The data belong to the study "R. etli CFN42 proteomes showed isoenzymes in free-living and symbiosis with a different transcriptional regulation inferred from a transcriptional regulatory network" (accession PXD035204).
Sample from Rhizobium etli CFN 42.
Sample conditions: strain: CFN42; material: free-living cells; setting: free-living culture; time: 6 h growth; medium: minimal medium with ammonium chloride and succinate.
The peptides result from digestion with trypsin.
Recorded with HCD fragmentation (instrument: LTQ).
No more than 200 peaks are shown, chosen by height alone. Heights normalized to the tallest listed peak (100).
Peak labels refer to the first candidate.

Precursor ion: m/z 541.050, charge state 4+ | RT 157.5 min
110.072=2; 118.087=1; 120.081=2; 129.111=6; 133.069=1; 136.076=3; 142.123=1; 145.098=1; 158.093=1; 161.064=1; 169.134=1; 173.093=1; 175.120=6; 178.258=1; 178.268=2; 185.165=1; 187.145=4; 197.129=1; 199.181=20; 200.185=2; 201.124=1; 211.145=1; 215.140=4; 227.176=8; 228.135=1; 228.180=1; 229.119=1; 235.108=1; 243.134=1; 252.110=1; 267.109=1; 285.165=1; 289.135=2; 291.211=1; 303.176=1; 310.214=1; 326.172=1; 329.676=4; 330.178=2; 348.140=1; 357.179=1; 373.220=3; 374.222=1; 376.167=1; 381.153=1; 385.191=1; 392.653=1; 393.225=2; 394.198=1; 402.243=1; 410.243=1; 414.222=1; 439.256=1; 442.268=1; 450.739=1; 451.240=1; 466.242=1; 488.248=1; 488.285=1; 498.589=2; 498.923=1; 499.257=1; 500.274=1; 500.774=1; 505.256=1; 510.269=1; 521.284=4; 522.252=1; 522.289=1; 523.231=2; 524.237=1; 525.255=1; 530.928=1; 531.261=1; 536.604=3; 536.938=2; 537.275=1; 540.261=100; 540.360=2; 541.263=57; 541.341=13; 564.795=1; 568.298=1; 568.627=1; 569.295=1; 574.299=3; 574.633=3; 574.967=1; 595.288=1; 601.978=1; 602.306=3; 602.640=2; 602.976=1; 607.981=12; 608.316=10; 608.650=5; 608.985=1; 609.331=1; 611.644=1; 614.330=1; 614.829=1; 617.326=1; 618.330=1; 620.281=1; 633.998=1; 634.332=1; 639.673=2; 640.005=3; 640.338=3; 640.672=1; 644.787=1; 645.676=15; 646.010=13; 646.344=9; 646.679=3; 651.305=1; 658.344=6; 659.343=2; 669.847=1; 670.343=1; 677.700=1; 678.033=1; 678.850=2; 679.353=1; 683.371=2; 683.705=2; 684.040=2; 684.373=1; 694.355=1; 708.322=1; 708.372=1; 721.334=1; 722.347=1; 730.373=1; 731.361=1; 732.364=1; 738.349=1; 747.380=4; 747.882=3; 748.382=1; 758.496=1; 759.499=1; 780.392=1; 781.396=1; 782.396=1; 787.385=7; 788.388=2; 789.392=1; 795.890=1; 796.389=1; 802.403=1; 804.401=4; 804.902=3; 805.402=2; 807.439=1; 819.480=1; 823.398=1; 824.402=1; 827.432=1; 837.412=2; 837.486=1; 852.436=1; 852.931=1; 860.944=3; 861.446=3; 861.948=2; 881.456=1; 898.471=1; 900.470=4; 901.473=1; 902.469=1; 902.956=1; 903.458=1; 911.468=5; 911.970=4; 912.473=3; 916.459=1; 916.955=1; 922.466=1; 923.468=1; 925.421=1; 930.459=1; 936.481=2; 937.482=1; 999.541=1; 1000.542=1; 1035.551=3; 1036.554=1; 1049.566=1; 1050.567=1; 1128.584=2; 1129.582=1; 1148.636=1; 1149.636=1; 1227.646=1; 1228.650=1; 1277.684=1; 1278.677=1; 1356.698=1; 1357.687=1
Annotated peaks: 175.120 [y1]; 393.225 [y3]; 521.284 [y4]; 658.344 [y5]; 329.676 [y5++]; 787.385 [y6]; 394.198 [y6++]; 900.470 [y7]; 450.739 [y7++]; 999.541 [y8]; 500.274 [y8++]; 1128.584 [y9]; 564.795 [y9++]; 1227.646 [y10]; 614.330 [y10++]; 1356.698 [y11]; 678.850 [y11++]; 747.380 [y12++]; 498.589 [y12+++]; 804.401 [y13++]; 536.604 [y13+++]; 860.944 [y14++]; 574.299 [y14+++]; 911.468 [y15++]; 607.981 [y15+++]; 645.676 [y16+++]; 683.371 [y17+++]; 227.176 [b2]; 158.093 [y1-NH3]; 385.191 [y6-H2O++]; 669.847 [y11-H2O++]; 670.343 [y11-NH3++]; 795.890 [y13-NH3++]; 852.436 [y14-NH3++]; 902.956 [y15-NH3++]; 199.181 [a2]; 187.145 [int(IT-CO)]; 197.129 [int(IT-H2O)]; 201.124 [int(EV-CO)]; 215.140 [int(IT)]; 228.135 [int(LN)]; 229.119 [int(EV)]; 243.134 [int(LE)]; 252.110 [int(NH)]; 267.109 [int(HE)]; 381.153 [int(NHE)]; 442.268 [int(ITLN)]; 466.242 [int(TLNH)]; 110.072 [imm. H]; 120.081 [imm. F]; 200.185 [a2 13C]; 228.180 [b2 13C]; 330.178 [y5++ 13C]; 451.240 [y7++ 13C]; 498.923 [y12+++ 13C]; 499.257 [y12+++ 13C2]; 500.774 [y8++ 13C]; 522.289 [y4 13C]; 536.938 [y13+++ 13C]; 537.275 [y13+++ 13C2]; 574.633 [y14+++ 13C]; 574.967 [y14+++ 13C2]; 608.316 [y15+++ 13C]; 608.650 [y15+++ 13C2]; 608.985 [y15+++ 13C3]; 614.829 [y10++ 13C]; 646.010 [y16+++ 13C]; 646.344 [y16+++ 13C2]; 646.679 [y16+++ 13C3]; 659.343 [y5 13C]; 679.353 [y11++ 13C]; 683.705 [y17+++ 13C]; 684.040 [y17+++ 13C2]; 684.373 [y17+++ 13C3]; 747.882 [y12++ 13C]; 748.382 [y12++ 13C2]; 788.388 [y6 13C]; 789.392 [y6 13C2]; 796.389 [y13-NH3++ 13C]; 804.902 [y13++ 13C]; 805.402 [y13++ 13C2]; 852.931 [y14-NH3++ 13C]; 861.446 [y14++ 13C]; 861.948 [y14++ 13C2]; 901.473 [y7 13C]; 902.469 [y7 13C2]; 903.458 [y15-NH3++ 13C]; 911.970 [y15++ 13C]; 912.473 [y15++ 13C2]; 1000.542 [y8 13C]; 1129.582 [y9 13C]; 1228.650 [y10 13C]
Top candidate: LLITLNHEVEVLEHQFAR (0.99)
PTMs: none
Formula: C98H157N27O28
Theoretical neutral mass: 2160.1691 Da
Intensity explained: 47%
Backbone bonds with an ion: 16 of 17
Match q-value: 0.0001
From protein: Soluble pyridine nucleotide transhydrogenase (RHE_CH01846, Q2K948)
Precursor neutral mass: 2160.171 Da
Order taken from the database: F16-A17